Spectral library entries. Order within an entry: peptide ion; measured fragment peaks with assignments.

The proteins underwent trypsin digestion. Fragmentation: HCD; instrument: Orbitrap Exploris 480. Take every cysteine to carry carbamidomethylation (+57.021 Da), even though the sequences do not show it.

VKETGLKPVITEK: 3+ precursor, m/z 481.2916
101.071 (60)
102.055 (41) [imm E]
110.071 (60)
120.081 (40)
129.066 (30)
129.102 (999) [y1-H2O]
130.086 (125) [y1-NH3]
131.081 (34)
136.076 (53)
139.086 (39)
147.113 (242) [y1]
157.097 (64)
167.081 (30)
169.133 (45)
175.119 (31)
185.092 (101)
185.164 (59)
187.109 (41)
187.144 (138)
197.128 (45)
214.118 (28)
215.139 (62)
226.154 (28)
228.170 (40) [b2]
240.133 (29)
254.149 (46)
260.196 (39)
280.165 (28)
298.177 (35)
343.707 (135) [y6(2+)]
377.202 (49) [y3]
440.735 (37)
448.272 (47) [y12(3+)]
465.753 (64)
466.256 (90)
472.733 (83)
475.603 (47)
490.287 (49) [y4]
514.263 (37)
522.774 (170)
529.333 (55)
531.325 (46)
535.262 (32)
543.338 (56) [y10(2+)]
563.797 (44)
572.309 (215)
598.848 (89) [y11-H2O(2+)]
606.302 (60)
607.853 (213) [y11(2+)]
617.284 (29)
628.364 (61) [b6]
628.852 (54)
629.357 (56)
630.388 (58)
657.395 (60)
671.900 (188) [y12(2+)]
679.373 (32)
685.821 (28)
686.411 (222) [y6]
689.345 (40)
719.388 (28)
802.441 (85)
930.500 (73)
1044.541 (81)
Confidence in the match: 99%

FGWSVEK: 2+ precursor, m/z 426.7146
102.055 (23) [imm E]
110.071 (59)
119.081 (37)
120.081 (999) [imm F]
129.102 (131) [y1-H2O]
130.086 (59) [y1-NH3]
133.060 (27)
136.076 (61)
147.113 (137) [y1]
157.097 (33)
157.133 (27)
159.091 (210) [imm W]
159.112 (152) [internal SV-CO]
175.119 (59)
177.102 (84) [a2]
180.102 (114)
183.148 (28)
185.128 (23)
187.087 (23) [b2-H2O]
187.107 (44) [internal SV]
197.129 (25)
199.180 (80)
200.103 (33)
205.097 (100) [b2]
227.175 (21)
233.164 (53)
244.165 (58)
249.097 (56)
251.102 (27)
251.150 (23)
258.144 (44) [y2-H2O]
261.124 (31)
262.139 (41)
267.109 (35)
276.155 (66) [y2]
294.180 (27)
316.157 (47) [y5-NH3(2+)]
331.139 (21) [internal GWS]
333.190 (34)
364.235 (44)
369.195 (25)
375.225 (46) [y3]
462.256 (116) [y4]
464.303 (21)
472.323 (55)
493.280 (27)
499.276 (29)
518.295 (25)
561.288 (24)
585.409 (62)
591.310 (64)
592.336 (61)
593.303 (80)
596.305 (22)
618.382 (23)
621.336 (47)
625.293 (62)
642.395 (39)
648.334 (133) [y5]
665.361 (107)
705.355 (351) [y6]
737.386 (23)
738.381 (46)
740.341 (33)
Confidence in the match: 99%

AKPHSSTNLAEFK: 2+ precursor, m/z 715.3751
110.071 (35) [imm H]
120.081 (66) [imm F]
129.102 (478) [y1-H2O]
130.086 (39) [y1-NH3]
147.112 (111) [y1]
166.061 (76)
175.119 (15)
183.113 (15) [b2-NH3]
186.123 (24)
200.139 (84) [b2]
204.134 (15)
207.124 (47) [internal PH-CO]
235.118 (311) [internal PH]
244.166 (15)
254.149 (31)
276.171 (23) [y2-H2O]
280.164 (26) [b3-NH3]
294.181 (195) [y2]
322.150 (24) [internal PHS]
391.213 (20)
405.211 (31) [y3-H2O]
423.223 (40) [y3]
434.251 (33) [b4]
468.745 (17) [b9(2+)]
469.231 (16)
494.260 (34) [y4]
504.266 (24) [b10(2+)]
558.275 (36) [y10-H2O(2+)]
567.282 (201) [y10(2+)]
572.274 (118)
598.294 (15)
606.803 (212) [y11-H2O(2+)]
615.808 (999) [y11(2+)]
624.279 (16)
642.321 (15) [b12(2+)]
651.828 (16)
674.832 (16)
679.854 (34) [y12(2+)]
680.357 (38) [y12(2+)+i]
682.340 (26)
682.840 (32)
683.340 (191)
706.367 (50) [p-H2O(2+)]
706.863 (68) [p-NH3(2+)]
721.389 (15) [y6]
737.354 (22)
808.394 (28)
822.437 (25) [y7]
823.420 (22)
909.466 (88) [y8]
919.433 (15)
936.486 (21) [b9]
937.438 (90)
978.484 (34) [y9-H2O]
996.497 (340) [y9]
1007.524 (30) [b10]
1084.507 (27)
1133.557 (92) [y10]
1136.568 (102) [b11]
1174.558 (19)
1212.594 (16) [y11-H2O]
1213.596 (16) [y11-H2O+i]
1230.609 (202) [y11]
1283.628 (26) [b12]
Confidence in the match: 99%